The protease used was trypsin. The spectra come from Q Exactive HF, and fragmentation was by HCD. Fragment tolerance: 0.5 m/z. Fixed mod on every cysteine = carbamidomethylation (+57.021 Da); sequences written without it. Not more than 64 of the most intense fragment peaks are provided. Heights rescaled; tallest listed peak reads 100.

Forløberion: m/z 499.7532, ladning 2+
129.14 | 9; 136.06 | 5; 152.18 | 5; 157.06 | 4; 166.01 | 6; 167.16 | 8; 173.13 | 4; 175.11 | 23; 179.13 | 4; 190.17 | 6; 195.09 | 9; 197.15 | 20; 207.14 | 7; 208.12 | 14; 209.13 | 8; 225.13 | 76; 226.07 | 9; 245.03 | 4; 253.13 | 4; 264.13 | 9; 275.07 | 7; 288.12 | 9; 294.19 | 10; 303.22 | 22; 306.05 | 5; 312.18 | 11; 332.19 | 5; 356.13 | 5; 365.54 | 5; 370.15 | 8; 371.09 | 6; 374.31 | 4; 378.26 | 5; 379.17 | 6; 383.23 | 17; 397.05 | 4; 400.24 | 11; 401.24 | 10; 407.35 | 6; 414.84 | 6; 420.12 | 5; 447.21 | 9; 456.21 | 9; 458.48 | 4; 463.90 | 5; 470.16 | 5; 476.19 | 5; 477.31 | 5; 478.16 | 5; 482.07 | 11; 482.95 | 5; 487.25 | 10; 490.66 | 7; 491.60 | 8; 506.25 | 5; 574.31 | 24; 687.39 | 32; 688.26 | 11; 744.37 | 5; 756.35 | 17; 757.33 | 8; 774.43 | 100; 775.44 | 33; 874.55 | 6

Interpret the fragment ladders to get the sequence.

For the precursor at m/z 499.7532 in charge state 2+, the neutral mass is 997.492 Da.

y ladder from the C-terminus, baseline water + proton = 19.018:
y1 175.11: +156.09 = R
y2 303.22: +128.11 = K/Q
y3 400.24: +97.02 = P
y4 487.25: +87.01 = S
y5 574.31: +87.06 = S
y6 687.39: +113.08 = L/I
y7 774.43: +87.04 = S
Step from the final y ion to the whole peptide (MH+): 224.07 = a gap, perhaps H + S

Beginning at a proton (1.007), read the b ions from the N-terminus:
b2 225.13: +224.12 = a gap, perhaps H + S
b3 312.18: +87.05 = S

That gives [gap 224.12]SLSSP(K/Q)R; these steps do not settle the rest. L = Leu or Ile.

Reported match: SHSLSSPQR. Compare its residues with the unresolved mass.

- SH: calculated 224.091, observed 224.12
Total: 997.494 Da calculated, 997.492 Da from the precursor.

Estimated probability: 0.99
Labelled peaks: 774.43 y7 | 225.13 b2 | 775.44 y7 13C | 687.39 y6 | 574.31 y5 | 175.11 y1 | 303.22 y2 | 197.15 a2 | 383.23 y3-NH3 | 756.35 y7-H2O | 208.12 b2-NH3 | 400.24 y3 | 312.18 b3 | 688.26 y6 13C | 487.25 y4 | 294.19 b3-H2O | 288.12 y5++ | 447.21 y8-H2O++ | 456.21 y8++ | 207.14 b2-H2O | 470.16 y4-NH3 | 157.06 y1-H2O